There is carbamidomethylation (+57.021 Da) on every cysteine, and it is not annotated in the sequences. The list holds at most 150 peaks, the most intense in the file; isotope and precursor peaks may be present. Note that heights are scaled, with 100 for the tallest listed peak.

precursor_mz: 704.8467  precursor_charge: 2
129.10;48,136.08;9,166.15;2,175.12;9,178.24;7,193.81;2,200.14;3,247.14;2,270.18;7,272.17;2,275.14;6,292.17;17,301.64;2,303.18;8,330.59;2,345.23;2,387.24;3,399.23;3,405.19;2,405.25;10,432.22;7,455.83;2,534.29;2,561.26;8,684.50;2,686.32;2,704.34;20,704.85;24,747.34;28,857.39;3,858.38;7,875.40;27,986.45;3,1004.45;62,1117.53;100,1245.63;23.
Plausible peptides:
1) YKLEQWEEQR: 99%
Mods: none | Molecular formula: C63H93N17O20 | Share of listed intensity explained: 76% | Bonds covered: 9 of 9 | Residues the ladder does not order: none
Ions assigned:
175.12 → y1
303.18 → y2
432.22 → y3
561.26 → y4
747.34 → y5
875.40 → y6
1004.45 → y7
1117.53 → y8
1245.63 → y9
292.17 → b2
405.25 → b3
534.29 → b4
857.39 → y6-H2O
858.38 → y6-NH3
275.14 → b2-NH3
387.24 → b3-H2O
704.85 → prec++
136.08 → imm. Y

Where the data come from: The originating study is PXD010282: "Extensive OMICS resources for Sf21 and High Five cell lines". Organisms in this study: Spodoptera frugiperda and Trichoplusia ni. Sample conditions: strain: High Five; material: cells; extract: tryptic peptides, high pH reversed-phase prefractionated; method: MaxQuant Andromeda peak list, HCD FTMS. Enzymatic digestion was performed using trypsin. Charge deconvolution was applied to those fragments whose charge was readable.